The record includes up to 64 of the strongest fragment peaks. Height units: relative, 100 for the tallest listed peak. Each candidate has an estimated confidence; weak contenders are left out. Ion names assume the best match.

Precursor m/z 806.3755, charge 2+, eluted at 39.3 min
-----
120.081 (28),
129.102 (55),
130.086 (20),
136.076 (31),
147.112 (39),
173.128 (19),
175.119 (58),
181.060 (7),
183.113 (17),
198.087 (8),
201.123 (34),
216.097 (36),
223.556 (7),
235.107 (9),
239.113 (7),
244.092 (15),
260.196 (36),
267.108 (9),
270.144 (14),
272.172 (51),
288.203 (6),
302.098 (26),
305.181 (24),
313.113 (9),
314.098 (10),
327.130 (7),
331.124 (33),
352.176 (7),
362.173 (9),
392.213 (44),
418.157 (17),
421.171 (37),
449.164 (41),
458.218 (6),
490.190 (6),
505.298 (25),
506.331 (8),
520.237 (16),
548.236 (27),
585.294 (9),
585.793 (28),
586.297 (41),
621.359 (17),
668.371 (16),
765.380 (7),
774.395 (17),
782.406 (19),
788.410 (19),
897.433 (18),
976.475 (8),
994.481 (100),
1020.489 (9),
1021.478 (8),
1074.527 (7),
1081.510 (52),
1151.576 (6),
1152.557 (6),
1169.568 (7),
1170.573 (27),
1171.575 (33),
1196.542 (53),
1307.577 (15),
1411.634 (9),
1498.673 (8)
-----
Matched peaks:
147.112	y1 +K
305.181	y3 +GT
392.213	y4 +S
505.298	y5 +L
668.371	y6 +Y
782.406	y7 +N
897.433	y8 +D
994.481	y9 +P
1081.510	y10 +S
1196.542	y11 +D
1411.634	y13 +SQ
1498.673	y14 +S
201.123	b2 +IS
1307.577	b12
129.102	y1-H2O
130.086	y1-NH3
765.380	y7-NH3
976.475	y9-H2O
183.113	b2-H2O
270.144	b3-H2O
173.128	a2
198.087	internal SQ-H2O
216.097	internal SQ
244.092	internal QD
313.113	internal SQD-H2O
327.130	internal PDN
331.124	internal SQD
418.157	internal SSQD
490.190	internal PDNY
136.076	imm. Y
Putative IDs: {"ISSQDSPDNYLSGTK": "99%"}
Mods: none | Mass error: -3.7 ppm | Share of listed intensity explained: 54% | Organism: Mus musculus | Observed mass: 1610.736 Da

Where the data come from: Derived from Mus musculus. The proteins underwent trypsin digestion. MS2 spectra: HCD, acquired on Q Exactive HF.